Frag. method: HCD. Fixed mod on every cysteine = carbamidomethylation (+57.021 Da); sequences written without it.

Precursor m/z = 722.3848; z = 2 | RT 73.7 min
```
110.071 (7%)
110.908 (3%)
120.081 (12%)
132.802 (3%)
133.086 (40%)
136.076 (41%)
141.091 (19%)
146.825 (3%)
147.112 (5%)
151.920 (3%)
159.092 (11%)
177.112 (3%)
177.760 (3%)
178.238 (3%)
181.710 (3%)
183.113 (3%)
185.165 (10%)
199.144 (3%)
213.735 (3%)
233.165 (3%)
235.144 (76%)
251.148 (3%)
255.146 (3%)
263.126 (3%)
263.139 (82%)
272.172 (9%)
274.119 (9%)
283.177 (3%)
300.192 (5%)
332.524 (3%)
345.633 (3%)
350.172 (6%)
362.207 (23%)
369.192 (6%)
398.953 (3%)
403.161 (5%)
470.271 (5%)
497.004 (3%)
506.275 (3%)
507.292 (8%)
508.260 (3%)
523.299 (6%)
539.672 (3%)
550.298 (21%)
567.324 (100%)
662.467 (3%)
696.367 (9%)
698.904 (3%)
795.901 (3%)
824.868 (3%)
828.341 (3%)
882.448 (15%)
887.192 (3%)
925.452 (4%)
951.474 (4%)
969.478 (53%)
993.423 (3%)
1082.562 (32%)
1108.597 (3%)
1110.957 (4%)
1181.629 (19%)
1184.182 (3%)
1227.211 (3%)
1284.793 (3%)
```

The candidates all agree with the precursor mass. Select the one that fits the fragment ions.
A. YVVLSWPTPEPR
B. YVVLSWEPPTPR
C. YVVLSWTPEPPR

Candidate B.

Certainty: 0.99
Ions assigned: [(567.32, "y5"), (263.14, "b2"), (235.14, "a2"), (969.48, "y8"), (136.08, "imm(Y)"), (1082.56, "y9"), (362.21, "b3"), (550.30, "y5-NH3"), (1181.63, "y10"), (882.45, "y7"), (159.09, "imm(W)"), (272.17, "y2"), (274.12, "internal SW"), (696.37, "y6"), (470.27, "y4"), (300.19, "internal VLS"), (403.16, "internal SWE"), (951.47, "y8-H2O"), (199.14, "internal VV"), (255.15, "y2-NH3")]